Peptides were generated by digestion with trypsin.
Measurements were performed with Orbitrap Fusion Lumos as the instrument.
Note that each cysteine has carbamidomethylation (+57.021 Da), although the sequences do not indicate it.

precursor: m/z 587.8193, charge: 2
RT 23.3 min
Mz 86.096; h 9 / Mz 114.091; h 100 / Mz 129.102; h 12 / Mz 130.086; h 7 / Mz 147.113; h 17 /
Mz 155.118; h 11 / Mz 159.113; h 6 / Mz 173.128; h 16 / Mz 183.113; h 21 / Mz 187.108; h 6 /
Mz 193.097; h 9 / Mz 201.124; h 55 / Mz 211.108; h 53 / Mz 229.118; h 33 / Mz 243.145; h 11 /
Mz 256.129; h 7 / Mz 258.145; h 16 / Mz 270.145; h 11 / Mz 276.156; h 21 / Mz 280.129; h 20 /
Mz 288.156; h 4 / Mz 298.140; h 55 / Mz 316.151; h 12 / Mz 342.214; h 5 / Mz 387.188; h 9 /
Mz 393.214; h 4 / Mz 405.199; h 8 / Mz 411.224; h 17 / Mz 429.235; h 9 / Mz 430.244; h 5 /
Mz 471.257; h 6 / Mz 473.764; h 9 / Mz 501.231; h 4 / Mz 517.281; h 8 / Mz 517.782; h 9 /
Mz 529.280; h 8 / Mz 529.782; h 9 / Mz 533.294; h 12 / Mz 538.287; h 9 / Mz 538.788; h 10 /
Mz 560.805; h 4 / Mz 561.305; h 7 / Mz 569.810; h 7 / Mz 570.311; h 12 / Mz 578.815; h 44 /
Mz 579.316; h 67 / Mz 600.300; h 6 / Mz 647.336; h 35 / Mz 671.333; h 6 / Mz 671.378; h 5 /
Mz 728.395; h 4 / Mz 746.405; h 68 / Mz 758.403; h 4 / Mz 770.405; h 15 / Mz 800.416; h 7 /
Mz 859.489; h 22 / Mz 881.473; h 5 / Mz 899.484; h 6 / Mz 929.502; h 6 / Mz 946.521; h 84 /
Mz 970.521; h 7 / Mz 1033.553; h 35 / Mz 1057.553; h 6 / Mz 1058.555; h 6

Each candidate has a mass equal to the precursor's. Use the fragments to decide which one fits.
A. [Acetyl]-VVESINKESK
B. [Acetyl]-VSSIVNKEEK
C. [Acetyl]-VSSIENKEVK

The answer is B.

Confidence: 0.85
Peak labels: imm(L/I) 86.096 | a1 114.091 | y1-H2O 129.102 | y1-NH3 130.086 | y1 147.113 | a2 201.124 | b2-H2O 211.108 | b2 229.118 | int. NK 243.145 | y2-H2O 258.145 | y2 276.156 | a3 288.156 | b3-H2O 298.140 | b3 316.151 | int. VNK 342.214 | y3-H2O 387.188 | y3 405.199 | b4-H2O 411.224 | b4 429.235 | y7++ 430.244 | int. VNKE 471.257 | y8++ 473.764 | int. NKEE 501.231 | y9++ 517.281 | y9++ isotope 517.782 | y4 533.294 | prec-H2O++ 578.815 | y5 647.336 | y6-H2O 728.395 | y6 746.405 | y7 859.489 | b8-H2O 881.473 | b8 899.484 | y8-NH3 929.502 | y8 946.521 | y9 1033.553